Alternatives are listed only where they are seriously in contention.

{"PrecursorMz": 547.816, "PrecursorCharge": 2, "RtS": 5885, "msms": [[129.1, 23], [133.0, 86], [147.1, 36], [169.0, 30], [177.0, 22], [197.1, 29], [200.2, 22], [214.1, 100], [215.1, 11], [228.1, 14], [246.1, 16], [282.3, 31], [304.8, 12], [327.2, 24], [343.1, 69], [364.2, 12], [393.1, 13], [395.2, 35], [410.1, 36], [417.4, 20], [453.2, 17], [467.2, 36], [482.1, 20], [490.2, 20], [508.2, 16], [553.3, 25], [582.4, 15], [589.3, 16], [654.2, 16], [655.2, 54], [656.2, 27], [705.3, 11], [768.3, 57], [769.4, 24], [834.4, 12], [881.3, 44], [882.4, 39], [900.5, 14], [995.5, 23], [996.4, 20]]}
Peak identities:
129.1 → y1-H2O
147.1 → y1
197.1 → b2-NH3
214.1 → b2
228.1 → y2-H2O
246.1 → y2
327.2 → b3
393.1 → y3
490.2 → y4-H2O
508.2 → y4
655.2 → y5
656.2 → y5 iso1
768.3 → y6
769.4 → y6 iso1
881.3 → y7
995.5 → y8
First choice: VNLLFDFVK
Posterior probability: 0.99
Competing matches: none found
Calculated monoisotopic mass: 1093.6172 Da; Matched intensity: 45%; Bonds covered: 8 of 8; Measured neutral mass: 1093.617 Da; Order not shown by the fragments: none

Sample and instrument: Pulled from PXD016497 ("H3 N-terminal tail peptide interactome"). Species: Xenopus laevis. Recorded for this sample: material: egg extract; extract: biotinylated H3.3 N-terminal tail peptide pull-down, streptavidin beads. Digestion protease: trypsin. Setup: Orbitrap Fusion, HCD. Fragment masses are of low resolution, good to about 0.5 m/z.